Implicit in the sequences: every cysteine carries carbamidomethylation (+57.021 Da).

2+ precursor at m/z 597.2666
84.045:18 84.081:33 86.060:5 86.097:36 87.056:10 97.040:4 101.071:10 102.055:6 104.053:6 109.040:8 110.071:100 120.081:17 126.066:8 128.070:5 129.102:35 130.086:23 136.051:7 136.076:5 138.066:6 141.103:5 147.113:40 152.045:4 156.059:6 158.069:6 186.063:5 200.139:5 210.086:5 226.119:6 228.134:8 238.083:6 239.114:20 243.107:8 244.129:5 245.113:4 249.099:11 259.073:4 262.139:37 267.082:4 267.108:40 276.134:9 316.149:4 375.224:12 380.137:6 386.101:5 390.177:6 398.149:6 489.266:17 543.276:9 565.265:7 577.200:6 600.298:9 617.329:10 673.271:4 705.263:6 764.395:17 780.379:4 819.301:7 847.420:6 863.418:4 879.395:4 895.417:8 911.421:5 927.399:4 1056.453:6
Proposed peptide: HEM(diox)FQNLDK
Assignment confidence: 0.85
Chemical formula: C50H76N14O18S | Error: +0.3 ppm | Bond coverage: 8 of 8 | Source protein: 3-hydroxybutyryl-CoA dehydrogenase (HMP0721_1665, E6MHW0) | Location: 97-105
Peak identities: 84.05: E-18 immonium | 84.08: K-17 immonium | 86.10: L/I immonium | 87.06: N immonium | 101.07: Q immonium | 102.06: E immonium | 104.05: M immonium | 110.07: H immonium | 120.08: F immonium | 129.10: y1-18 | 130.09: y1-17 | 147.11: y1 | 200.14: NL-28 internal | 228.13: NL internal | 239.11: a2 | 243.11: QN internal | 244.13: y2-18 | 245.11: y2-17 | 249.10: b2-18 | 262.14: y2 | 267.11: b2 | 276.13: FQ internal | 375.22: y3 | 390.18: FQN internal | 489.27: y4 | 577.20: b4 | 600.30: y5-17 | 617.33: y5 | 705.26: b5 | 764.40: y6 | 819.30: b6 | 1056.45: y8

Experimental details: Species in the dataset: Anaerostipes caccae and Pseudoramibacter alactolyticus. Sample details: material: cells; time: mid-exponential phase. Cleavage enzyme: trypsin. The spectra come from Q Exactive, and fragmentation was by HCD.